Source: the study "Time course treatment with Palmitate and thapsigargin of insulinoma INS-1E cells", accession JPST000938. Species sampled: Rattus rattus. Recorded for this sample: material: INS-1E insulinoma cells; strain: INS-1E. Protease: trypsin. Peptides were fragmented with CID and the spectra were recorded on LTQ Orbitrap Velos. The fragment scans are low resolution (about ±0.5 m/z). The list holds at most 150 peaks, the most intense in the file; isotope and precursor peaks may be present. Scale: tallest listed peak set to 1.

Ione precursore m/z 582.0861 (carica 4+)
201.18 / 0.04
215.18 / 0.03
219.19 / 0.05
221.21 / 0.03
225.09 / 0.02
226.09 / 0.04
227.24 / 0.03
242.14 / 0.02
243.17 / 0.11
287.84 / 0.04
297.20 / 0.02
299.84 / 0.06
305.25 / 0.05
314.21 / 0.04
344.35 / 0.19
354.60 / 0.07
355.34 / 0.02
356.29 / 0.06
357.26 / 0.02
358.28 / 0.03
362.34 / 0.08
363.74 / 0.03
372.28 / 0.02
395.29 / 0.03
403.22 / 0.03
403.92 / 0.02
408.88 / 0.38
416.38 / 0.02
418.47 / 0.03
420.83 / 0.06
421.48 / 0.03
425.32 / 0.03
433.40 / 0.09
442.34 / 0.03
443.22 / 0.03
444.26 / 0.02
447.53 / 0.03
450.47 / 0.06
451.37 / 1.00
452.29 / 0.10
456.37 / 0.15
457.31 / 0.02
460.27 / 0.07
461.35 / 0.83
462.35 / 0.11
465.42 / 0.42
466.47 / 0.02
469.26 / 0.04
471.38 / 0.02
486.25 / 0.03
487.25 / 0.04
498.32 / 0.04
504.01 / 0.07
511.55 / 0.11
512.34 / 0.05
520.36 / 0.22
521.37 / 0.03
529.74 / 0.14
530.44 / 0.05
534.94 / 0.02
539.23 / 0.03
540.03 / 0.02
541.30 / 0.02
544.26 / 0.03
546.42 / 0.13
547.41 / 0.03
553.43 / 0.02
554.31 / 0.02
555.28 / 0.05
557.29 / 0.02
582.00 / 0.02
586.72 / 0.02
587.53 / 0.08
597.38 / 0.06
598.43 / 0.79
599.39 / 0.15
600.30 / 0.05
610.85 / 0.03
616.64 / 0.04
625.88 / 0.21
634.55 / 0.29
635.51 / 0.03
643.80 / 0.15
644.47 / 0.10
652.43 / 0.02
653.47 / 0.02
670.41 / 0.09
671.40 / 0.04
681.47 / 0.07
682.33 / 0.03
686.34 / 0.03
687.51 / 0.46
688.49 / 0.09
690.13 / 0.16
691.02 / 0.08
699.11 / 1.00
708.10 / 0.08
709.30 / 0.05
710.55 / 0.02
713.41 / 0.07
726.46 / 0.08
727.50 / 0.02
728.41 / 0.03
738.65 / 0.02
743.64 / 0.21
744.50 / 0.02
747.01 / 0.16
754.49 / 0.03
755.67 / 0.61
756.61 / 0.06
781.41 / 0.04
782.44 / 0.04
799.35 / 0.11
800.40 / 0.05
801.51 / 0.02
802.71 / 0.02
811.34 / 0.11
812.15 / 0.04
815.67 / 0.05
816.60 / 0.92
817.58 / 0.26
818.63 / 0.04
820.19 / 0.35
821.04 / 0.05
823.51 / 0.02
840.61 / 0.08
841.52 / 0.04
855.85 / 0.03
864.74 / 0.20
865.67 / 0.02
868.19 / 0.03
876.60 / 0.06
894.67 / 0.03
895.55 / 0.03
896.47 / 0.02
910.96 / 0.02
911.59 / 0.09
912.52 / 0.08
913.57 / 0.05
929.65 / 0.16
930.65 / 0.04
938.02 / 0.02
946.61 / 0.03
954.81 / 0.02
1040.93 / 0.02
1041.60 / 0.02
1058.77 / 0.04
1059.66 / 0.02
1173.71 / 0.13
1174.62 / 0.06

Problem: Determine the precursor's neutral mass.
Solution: In daltons, 2324.315, from (m/z − 1.00728) × 4.

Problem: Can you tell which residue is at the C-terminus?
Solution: K (lysine).

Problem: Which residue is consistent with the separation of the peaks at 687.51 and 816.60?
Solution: It works out to 129.09, which fits glutamate (E) (residue mass 129.04).

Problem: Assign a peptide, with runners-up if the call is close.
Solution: (itraq8)-GVLLEIEDLQANQFK(itraq8)
Certainty: 0.99
Next best: n/a

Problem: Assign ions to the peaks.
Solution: 451.37 (y1) | 598.43 (y2) | 726.46 (y3) | 840.61 (y4) | 911.59 (y5) | 456.37 (y5^2+) | 520.36 (y6^2+) | 634.55 (y8^2+) | 699.11 (y9^2+) | 755.67 (y10^2+) | 820.19 (y11^2+) | 362.34 (b1) | 461.35 (b2) | 687.51 (b4) | 344.35 (b4^2+) | 816.60 (b5) | 408.88 (b5^2+) | 929.65 (b6) | 465.42 (b6^2+) | 1058.77 (b7) | 529.74 (b7^2+) | 1173.71 (b8) | 587.53 (b8^2+) | 643.80 (b9^2+) | 743.64 (b11^2+) | 864.74 (b13^2+) | 690.13 (y9-H2O^2+) | 546.42 (a3) | 433.40 (a2 or y1-H2O) | 452.29 (y1 iso1) | 462.35 (b2 iso1) | 599.39 (y2 iso1) | 688.49 (b4 iso1) | 727.50 (y3 iso1) | 817.58 (b5 iso1) | 841.52 (y4 iso1) | 930.65 (b6 iso1) | 1059.66 (b7 iso1) | 1174.62 (b8 iso1)

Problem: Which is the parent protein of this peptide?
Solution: IQ motif containing GTPase activating protein 1 (Iqgap1, A0A8I6AJK7, Rattus norvegicus), residues 1691 to 1705.

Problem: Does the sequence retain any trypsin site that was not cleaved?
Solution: No.

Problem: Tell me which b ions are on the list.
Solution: b1, b2, b4, b5, b6, b7, b8, b9, b11 and b13.